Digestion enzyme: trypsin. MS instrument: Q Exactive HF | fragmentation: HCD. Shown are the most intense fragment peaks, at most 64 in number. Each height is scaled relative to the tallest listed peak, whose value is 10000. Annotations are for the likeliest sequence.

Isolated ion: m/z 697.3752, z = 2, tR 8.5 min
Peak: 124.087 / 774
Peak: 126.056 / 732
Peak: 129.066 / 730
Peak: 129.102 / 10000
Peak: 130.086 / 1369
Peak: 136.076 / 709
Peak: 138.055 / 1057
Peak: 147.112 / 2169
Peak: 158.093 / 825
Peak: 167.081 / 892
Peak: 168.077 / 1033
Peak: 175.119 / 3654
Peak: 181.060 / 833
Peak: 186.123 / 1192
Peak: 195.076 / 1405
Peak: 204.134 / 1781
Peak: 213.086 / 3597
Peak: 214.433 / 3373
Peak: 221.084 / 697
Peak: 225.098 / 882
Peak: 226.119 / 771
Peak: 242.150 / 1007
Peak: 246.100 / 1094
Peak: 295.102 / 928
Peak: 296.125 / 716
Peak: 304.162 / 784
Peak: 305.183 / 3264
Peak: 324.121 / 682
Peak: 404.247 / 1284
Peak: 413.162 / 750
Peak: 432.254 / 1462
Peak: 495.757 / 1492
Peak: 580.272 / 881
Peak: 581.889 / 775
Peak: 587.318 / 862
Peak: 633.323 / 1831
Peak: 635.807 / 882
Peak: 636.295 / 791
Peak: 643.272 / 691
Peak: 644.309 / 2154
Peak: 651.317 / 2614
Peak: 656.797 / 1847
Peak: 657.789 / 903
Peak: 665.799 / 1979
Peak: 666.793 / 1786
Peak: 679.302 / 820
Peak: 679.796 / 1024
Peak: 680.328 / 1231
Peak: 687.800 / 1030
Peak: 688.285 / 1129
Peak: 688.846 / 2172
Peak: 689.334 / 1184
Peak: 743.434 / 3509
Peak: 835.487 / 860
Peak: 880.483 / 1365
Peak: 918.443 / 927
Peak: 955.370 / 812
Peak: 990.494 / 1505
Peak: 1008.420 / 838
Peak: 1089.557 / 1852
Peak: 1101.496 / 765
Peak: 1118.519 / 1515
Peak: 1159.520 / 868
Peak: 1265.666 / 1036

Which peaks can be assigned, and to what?
147.112 y1+ | 204.134 y2+ | 305.183 y3+ | 404.247 y4+ | 743.434 y7+ | 880.483 y8+ | 1265.666 y12+ | 633.323 y12++ | 651.317 b6+ | 990.494 b9+ | 495.757 b9++ | 1089.557 b10+ | 129.102 y1-H2O+ | 130.086 y1-NH3+ | 186.123 y2-H2O+

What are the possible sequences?
KANAEHPIEVTGK
Posterior probability: 99%

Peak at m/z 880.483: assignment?
For m/z 880.483, the assignment is y8+: the last 8 residues (HPIEVTGK), charge 1+.

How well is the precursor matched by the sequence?
Theoretical m/z = 697.3753, thus error = -0.2 ppm.

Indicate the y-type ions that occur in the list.
y1, y2, y3, y4, y7, y8 and y12.